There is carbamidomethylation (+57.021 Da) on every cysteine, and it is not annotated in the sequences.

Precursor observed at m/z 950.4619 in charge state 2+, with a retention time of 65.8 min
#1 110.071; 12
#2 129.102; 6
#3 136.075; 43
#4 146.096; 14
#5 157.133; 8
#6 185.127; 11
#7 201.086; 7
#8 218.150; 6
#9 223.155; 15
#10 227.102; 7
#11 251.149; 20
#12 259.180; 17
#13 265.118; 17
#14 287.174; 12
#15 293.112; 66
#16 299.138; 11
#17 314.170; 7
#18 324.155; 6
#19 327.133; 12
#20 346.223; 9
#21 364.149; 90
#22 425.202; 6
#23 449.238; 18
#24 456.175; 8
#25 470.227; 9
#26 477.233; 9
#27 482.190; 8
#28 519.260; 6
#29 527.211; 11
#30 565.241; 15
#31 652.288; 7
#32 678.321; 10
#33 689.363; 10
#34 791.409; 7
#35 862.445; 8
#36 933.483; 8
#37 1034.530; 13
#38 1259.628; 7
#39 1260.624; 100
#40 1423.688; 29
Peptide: YEAIYPETAAILGYCR[+10.0083]
ID confidence: 99%
Formula: C80[13C]6H128N16[15N]4O26S
Error: -1.0 ppm
Source protein: DNA repair protein complementing XP-C cells (XPC, Q01831)
Protein positions: 656-671
Neutral mass: 1898.909 Da
Stretches of unproven order: Y1-E2, P6-E7, G13-C15
Matched peaks:
#1 110.071; 12 [unknown]
#2 129.102; 6 [unknown]
#3 136.075; 43 [Y immonium]
#4 146.096; 14 [unknown]
#5 157.133; 8 [unknown]
#6 185.127; 11 [y1]
#7 201.086; 7 [int. EA]
#8 218.150; 6 [unknown]
#9 223.155; 15 [unknown]
#10 227.102; 7 [int. PE]
#11 251.149; 20 [unknown]
#12 259.180; 17 [unknown]
#13 265.118; 17 [a2]
#14 287.174; 12 [unknown]
#15 293.112; 66 [b2]
#16 299.138; 11 [unknown]
#17 314.170; 7 [int. EAI]
#18 324.155; 6 [unknown]
#19 327.133; 12 [unknown]
#20 346.223; 9 [unknown]
#21 364.149; 90 [b3]
#22 425.202; 6 [unknown]
#23 449.238; 18 [a4]
#24 456.175; 8 [unknown]
#25 470.227; 9 [unknown]
#26 477.233; 9 [b4]
#27 482.190; 8 [unknown]
#28 519.260; 6 [unknown]
#29 527.211; 11 [unknown]
#30 565.241; 15 [y4]
#31 652.288; 7 [unknown]
#32 678.321; 10 [y5]
#33 689.363; 10 [unknown]
#34 791.409; 7 [y6]
#35 862.445; 8 [y7]
#36 933.483; 8 [y8]
#37 1034.530; 13 [y9]
#38 1259.628; 7 [unknown]
#39 1260.624; 100 [y11]
#40 1423.688; 29 [y12]

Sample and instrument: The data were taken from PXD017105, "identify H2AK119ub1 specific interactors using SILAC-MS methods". The sample was sourced from Homo sapiens. Conditions of this sample: strain: HEK293T; material: nuclear extract pull-down; extract: mononucleosome pull-down, in-gel digest; bait: H2AK119ub1 mononucleosome and unmodified H2A mononucleosome mixed. Proteolytic enzyme: trypsin. Instrument: Q Exactive, HCD.